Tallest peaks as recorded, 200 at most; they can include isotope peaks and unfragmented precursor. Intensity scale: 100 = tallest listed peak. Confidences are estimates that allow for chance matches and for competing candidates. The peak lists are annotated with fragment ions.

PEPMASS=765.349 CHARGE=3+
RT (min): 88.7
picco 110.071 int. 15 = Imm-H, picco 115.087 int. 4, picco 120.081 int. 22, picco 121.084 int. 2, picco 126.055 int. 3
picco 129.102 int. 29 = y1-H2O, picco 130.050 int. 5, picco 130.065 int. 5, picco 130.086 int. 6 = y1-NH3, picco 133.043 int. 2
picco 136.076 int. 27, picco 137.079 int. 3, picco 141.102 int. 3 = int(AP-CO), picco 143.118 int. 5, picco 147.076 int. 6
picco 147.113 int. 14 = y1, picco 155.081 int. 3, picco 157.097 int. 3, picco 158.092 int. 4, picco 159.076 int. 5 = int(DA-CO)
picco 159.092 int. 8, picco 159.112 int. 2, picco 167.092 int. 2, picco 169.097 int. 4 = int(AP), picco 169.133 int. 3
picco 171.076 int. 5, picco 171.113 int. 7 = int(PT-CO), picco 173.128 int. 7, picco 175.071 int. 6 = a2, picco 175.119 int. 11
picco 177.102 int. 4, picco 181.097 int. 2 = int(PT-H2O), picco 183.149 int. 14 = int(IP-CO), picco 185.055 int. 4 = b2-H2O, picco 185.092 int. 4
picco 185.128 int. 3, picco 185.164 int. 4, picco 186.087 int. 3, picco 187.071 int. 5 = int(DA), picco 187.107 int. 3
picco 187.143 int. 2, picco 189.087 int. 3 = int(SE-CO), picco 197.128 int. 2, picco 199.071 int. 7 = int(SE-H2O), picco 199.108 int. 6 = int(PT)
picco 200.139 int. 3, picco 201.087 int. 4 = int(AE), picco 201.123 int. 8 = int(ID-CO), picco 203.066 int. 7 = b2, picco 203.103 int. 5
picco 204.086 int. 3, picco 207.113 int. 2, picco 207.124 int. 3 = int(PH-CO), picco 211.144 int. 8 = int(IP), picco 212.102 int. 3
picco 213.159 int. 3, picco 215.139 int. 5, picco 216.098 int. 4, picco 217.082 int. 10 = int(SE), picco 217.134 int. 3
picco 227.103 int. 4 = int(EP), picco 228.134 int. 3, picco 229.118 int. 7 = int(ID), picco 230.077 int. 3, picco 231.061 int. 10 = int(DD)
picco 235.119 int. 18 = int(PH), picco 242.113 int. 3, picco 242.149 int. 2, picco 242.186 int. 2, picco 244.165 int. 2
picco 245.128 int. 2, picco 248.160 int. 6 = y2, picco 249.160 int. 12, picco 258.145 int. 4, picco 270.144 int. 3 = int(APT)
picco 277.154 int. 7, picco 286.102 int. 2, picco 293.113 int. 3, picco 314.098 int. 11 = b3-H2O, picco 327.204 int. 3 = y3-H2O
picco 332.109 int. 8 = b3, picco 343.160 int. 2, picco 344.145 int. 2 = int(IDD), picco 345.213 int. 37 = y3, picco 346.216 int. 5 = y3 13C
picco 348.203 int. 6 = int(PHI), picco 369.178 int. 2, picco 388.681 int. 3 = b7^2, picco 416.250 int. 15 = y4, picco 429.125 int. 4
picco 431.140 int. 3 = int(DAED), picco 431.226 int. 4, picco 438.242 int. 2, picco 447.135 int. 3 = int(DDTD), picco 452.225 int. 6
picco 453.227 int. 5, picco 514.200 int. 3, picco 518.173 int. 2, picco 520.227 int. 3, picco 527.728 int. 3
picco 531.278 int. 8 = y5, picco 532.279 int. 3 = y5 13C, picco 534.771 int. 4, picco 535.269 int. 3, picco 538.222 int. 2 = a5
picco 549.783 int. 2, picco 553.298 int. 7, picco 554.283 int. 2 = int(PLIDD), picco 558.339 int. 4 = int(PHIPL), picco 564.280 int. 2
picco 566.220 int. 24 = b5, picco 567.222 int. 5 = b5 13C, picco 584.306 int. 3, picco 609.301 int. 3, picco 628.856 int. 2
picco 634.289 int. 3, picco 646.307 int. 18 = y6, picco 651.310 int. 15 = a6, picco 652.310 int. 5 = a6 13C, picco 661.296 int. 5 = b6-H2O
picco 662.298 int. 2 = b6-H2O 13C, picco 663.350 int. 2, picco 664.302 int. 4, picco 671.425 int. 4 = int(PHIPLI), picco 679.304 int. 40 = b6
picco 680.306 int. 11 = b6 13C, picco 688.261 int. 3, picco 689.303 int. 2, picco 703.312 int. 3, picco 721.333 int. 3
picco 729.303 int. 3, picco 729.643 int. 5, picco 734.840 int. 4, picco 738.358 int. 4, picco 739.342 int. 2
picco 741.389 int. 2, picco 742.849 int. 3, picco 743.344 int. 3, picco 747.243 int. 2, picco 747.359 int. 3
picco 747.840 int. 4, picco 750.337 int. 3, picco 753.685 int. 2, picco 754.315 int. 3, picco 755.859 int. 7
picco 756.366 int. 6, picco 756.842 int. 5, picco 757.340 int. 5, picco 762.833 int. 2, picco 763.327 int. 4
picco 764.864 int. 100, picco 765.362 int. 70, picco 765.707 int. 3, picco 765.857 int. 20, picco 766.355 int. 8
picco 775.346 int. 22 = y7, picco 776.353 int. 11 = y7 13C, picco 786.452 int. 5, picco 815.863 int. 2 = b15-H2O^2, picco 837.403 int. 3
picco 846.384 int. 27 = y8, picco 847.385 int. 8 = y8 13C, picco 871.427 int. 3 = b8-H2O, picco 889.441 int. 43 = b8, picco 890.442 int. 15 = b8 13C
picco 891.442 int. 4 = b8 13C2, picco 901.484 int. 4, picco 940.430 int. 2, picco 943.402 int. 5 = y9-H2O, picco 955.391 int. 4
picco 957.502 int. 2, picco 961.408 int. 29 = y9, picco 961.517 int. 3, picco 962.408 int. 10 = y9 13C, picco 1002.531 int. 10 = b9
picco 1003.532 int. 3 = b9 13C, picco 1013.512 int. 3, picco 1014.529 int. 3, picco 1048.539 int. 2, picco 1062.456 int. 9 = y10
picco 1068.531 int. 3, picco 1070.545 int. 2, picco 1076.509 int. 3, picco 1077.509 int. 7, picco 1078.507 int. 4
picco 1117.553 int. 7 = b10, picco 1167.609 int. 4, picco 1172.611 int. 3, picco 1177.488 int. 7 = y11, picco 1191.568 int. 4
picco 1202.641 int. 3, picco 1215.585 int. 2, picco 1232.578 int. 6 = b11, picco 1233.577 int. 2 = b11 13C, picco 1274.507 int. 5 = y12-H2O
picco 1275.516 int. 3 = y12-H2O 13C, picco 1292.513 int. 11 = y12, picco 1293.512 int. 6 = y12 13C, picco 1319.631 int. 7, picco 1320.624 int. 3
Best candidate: DSEPHIPLIDDTDAEDDAPTK
Confidence: almost certain, 99%
Modifications: none
Elemental formula: C96H148N24O41
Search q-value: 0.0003
Specificity: one end was not made by the enzyme
Residues the ladder does not order: D1-S2, P4-H5

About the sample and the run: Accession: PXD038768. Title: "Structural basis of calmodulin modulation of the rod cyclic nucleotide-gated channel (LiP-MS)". Taxonomy: Bos taurus. Sample conditions: material: rod outer segment membranes. Enzyme used for proteolysis: trypsin. Acquired on Orbitrap Exploris 480 with HCD.